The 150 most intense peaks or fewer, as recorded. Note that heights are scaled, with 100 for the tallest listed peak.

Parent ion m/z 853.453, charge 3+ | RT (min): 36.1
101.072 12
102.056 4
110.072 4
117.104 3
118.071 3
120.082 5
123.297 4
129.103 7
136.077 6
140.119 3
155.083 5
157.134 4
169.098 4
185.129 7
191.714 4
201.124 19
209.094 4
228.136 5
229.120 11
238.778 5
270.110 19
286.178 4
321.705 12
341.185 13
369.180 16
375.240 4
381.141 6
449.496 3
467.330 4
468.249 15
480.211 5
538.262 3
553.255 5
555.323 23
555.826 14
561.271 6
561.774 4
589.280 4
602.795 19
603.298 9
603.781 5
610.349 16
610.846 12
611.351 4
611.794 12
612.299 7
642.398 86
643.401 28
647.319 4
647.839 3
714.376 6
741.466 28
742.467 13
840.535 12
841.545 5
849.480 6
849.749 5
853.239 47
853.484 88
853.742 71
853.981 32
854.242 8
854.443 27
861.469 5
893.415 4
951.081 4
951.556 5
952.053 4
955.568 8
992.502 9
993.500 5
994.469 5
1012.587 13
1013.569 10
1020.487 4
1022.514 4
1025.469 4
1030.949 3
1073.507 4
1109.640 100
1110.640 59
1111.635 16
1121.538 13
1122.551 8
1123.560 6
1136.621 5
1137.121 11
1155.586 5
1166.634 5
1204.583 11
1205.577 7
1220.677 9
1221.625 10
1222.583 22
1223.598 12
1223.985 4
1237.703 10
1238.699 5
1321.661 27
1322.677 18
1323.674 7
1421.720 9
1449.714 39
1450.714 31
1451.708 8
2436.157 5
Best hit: VESELRFMETVQPGDVVPAVISR
Posterior probability: 0.99
Other candidates: nothing close
Mods: none | Formula: C112H184N30O36S | Matched intensity: 62% | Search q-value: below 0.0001 | Observed mass: 2557.337 Da
Ions assigned: [(375.240, "y3"), (642.398, "y6"), (321.705, "y6²⁺"), (741.466, "y7"), (840.535, "y8"), (955.568, "y9"), (1012.587, "y10"), (1109.640, "y11"), (555.323, "y11²⁺"), (1237.703, "y12"), (229.120, "b2"), (714.376, "b6"), (992.502, "b8"), (1121.538, "b9"), (561.271, "b9²⁺"), (1222.583, "b10"), (611.794, "b10²⁺"), (1321.661, "b11"), (1449.714, "b12"), (1220.677, "y12-NH3"), (610.349, "y12-H2O²⁺"), (1221.625, "y22-NH3²⁺"), (1204.583, "b10-H2O"), (602.795, "b10-H2O²⁺"), (201.124, "a2"), (1421.720, "a12"), (155.083, "internal PG"), (169.098, "internal PA"), (228.136, "internal VQ"), (270.110, "internal PGD"), (369.180, "internal PGDV"), (468.249, "internal PGDVV"), (101.072, "imm Q"), (102.056, "imm E"), (120.082, "imm F"), (555.826, "y11²⁺ M+1"), (561.774, "b9²⁺ M+1"), (603.298, "b10-H2O²⁺ M+1"), (610.846, "y12-H2O²⁺ M+1"), (611.351, "y12-H2O²⁺ M+2"), (612.299, "b10²⁺ M+1"), (643.401, "y6 M+1"), (742.467, "y7 M+1"), (841.545, "y8 M+1"), (993.500, "b8 M+1"), (1110.640, "y11 M+1"), (1111.635, "y11 M+2"), (1122.551, "b9 M+1"), (1123.560, "b9 M+2"), (1205.577, "b10-H2O M+1"), (1238.699, "y12 M+1"), (1450.714, "b12 M+1"), (1451.708, "b12 M+2")]

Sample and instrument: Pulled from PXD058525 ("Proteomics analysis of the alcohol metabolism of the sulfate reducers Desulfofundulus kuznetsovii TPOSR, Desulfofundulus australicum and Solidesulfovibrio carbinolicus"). The sample: material: cells; genotype: wild type; treatment: electron donor: ethanol; dose: 20 mM; medium: sulfate basal medium with cobalt and vitamin B12; time: mid-exponential phase. Enzyme: trypsin. MS2 spectra: HCD, acquired on Orbitrap Exploris 480.